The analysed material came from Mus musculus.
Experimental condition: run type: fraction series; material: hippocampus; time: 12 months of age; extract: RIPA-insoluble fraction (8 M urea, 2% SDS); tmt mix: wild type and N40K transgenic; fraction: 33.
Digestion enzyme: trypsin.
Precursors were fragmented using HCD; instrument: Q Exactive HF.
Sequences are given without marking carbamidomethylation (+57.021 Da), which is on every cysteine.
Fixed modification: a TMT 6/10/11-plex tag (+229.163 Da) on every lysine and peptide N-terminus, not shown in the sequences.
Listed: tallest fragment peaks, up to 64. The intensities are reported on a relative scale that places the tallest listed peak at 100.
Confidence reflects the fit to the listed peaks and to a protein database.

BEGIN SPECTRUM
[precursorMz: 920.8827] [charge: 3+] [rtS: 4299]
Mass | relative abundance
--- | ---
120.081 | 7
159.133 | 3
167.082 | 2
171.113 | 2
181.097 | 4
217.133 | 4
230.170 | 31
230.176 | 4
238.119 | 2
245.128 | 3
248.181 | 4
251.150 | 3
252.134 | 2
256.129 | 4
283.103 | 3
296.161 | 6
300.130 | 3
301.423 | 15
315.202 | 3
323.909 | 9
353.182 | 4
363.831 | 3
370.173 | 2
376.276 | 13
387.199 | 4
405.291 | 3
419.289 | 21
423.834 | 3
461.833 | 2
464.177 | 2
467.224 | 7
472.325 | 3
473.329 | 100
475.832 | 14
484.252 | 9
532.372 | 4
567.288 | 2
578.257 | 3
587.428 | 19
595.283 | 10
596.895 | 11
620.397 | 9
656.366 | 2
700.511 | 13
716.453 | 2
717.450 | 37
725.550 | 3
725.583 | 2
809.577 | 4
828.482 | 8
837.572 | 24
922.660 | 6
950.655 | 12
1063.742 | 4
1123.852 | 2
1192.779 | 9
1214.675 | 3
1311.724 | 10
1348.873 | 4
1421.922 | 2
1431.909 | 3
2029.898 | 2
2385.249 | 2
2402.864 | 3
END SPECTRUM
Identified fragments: 120.081 is immonium F, 217.133 is internal-PF-CO, 230.170 is tag ion, 238.119 is internal-GTP-H2O, 245.128 is internal-PF, 251.150 is internal-LH, 256.129 is internal-GTP, 296.161 is internal-TPP, 300.130 is internal-GNQ, 353.182 is internal-GTPP, 370.173 is internal-PTGN, 376.276 is y1, 419.289 is b3++, 467.224 is internal-PPTGN, 473.329 is y2, 475.832 is b4++, 532.372 is b5++, 587.428 is b1, 595.283 is internal-PPTGNQ, 596.895 is b6++, 620.397 is y3, 656.366 is y10++, 700.511 is b2, 716.453 is b9-H2O++, 717.450 is y4, 809.577 is a3, 828.482 is y5-NH3, 837.572 is b3, 922.660 is a4, 950.655 is b4, 1063.742 is b5, 1192.779 is b6, 1214.675 is y9, 1311.724 is y10, 1348.873 is b8, 1431.909 is b9-H2O
Suggested sequence: KLHIIEVGTPPTGNQPFPK
Certainty: 99%
Modifications: only the fixed ones
Theoretical neutral mass: 2759.6307 Da
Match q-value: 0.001
Cleavage: one end was not made by the enzyme